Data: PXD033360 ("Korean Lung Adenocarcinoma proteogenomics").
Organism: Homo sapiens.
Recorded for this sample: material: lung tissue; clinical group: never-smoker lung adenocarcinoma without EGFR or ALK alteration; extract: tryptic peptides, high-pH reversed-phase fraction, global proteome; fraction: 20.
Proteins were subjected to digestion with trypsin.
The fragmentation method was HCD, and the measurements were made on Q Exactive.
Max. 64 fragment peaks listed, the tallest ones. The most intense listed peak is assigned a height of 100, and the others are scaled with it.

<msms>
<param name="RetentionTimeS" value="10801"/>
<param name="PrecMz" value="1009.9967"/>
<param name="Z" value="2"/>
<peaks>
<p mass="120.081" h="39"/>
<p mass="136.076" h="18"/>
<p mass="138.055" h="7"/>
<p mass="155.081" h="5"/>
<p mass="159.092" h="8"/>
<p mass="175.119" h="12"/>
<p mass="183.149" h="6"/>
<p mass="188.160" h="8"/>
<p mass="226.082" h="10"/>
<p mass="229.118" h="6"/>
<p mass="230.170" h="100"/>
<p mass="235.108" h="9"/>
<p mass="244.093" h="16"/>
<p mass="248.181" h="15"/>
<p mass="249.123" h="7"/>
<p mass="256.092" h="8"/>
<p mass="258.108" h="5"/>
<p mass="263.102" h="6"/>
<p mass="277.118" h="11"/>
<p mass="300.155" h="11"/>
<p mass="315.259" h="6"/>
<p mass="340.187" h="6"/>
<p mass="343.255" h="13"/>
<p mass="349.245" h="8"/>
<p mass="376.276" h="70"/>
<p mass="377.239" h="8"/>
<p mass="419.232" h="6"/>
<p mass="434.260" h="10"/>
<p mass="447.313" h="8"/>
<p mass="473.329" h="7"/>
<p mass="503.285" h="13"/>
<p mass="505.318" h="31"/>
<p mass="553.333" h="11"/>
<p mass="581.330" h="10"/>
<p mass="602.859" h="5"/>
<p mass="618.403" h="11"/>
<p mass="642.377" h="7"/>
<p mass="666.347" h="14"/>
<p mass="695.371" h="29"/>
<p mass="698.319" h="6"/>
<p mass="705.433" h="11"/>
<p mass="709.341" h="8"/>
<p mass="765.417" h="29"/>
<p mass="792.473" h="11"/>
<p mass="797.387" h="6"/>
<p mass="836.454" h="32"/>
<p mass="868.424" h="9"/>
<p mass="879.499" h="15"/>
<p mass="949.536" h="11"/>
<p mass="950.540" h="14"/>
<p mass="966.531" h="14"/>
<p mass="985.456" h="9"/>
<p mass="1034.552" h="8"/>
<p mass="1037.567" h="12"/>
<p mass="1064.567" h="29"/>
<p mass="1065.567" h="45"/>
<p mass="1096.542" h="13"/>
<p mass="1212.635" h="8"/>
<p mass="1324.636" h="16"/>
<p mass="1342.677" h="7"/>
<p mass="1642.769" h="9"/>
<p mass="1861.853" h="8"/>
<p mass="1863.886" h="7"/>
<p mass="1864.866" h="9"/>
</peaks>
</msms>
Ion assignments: 120.081 Imm-F, 159.092 Imm-W, 175.119 y1, 230.170 intact tag, 349.245 a1, 377.239 b1, 434.260 b2, 553.333 a3, 581.330 b3, 695.371 b4, 709.341 y5, 985.456 y7, 1034.552 b7, 1324.636 y10, 1642.769 y13
Proposed peptide: [+229.1629]-FGFNPLEFENFSWR (confidence 99%)
Molecular formula: C95[13C]4H132N21[15N]O24; Error: -5.0 ppm; Intensity explained: 31%; Organism: Homo sapiens; Residues whose order the peaks leave open: P5-E7, F8-E9, N10-W13